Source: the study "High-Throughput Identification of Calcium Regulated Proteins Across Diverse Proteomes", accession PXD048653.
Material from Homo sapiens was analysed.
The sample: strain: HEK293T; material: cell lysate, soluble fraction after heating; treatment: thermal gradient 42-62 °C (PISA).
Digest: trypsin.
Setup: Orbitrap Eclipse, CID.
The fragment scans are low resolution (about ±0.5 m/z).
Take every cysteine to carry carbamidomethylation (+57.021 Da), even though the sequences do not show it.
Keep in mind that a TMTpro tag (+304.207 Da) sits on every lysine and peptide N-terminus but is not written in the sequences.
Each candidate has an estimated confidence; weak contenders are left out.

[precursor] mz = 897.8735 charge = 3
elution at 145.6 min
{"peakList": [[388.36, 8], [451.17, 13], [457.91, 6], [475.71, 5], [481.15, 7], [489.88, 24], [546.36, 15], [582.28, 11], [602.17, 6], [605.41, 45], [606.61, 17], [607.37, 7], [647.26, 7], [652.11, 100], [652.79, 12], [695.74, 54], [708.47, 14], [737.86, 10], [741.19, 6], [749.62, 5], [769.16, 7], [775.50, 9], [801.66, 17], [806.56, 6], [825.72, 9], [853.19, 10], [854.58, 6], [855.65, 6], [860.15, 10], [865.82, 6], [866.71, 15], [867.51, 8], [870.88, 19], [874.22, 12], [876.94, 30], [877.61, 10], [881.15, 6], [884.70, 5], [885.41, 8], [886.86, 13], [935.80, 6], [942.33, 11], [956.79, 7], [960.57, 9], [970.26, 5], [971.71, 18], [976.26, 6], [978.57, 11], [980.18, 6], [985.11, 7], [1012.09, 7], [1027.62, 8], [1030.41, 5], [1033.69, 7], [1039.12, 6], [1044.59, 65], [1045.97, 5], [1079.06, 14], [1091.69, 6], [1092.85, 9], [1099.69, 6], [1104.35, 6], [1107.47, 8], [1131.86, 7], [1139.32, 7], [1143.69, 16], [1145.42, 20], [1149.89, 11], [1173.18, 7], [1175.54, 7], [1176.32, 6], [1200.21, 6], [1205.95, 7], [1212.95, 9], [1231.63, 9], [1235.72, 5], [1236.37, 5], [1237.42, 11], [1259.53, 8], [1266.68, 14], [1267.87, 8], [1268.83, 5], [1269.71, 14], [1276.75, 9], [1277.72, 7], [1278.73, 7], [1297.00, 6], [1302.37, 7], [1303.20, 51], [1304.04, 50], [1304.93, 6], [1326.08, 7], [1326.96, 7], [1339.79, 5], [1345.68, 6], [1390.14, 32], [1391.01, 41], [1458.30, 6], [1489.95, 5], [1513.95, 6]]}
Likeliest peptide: M[+15.9949]ALDNLLANLPPAKPGK [99%]
Modified residues: oxidation on M1
Formula: C103[13C]21H210N24[15N]6O32S
Monoisotopic mass: 2690.5975 Da
Share of listed intensity explained: 38%
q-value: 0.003
Protein: GTPase-activating protein and VPS9 domain-containing protein 1 (GAPVD1, Q14C86)
Organism: Homo sapiens
Peak annotations:
* 605.41 = y3+ +PGK
* 1205.95 = y6+ +PAK
* 1303.20 = y7+ +P
* 652.11 = y7++
* 708.47 = y8++ +L
* 978.57 = b6+
* 1091.69 = b7+ +L
* 582.28 = b8++ +A
* 1276.75 = b9+ +N
* 1390.14 = b10+ +L
* 695.74 = b10++
* 1044.59 = b14++
* 1092.85 = b15++ +P
* 960.57 = b6-H2O+
* 1277.72 = b9+ isotope
* 1304.04 = y7+ isotope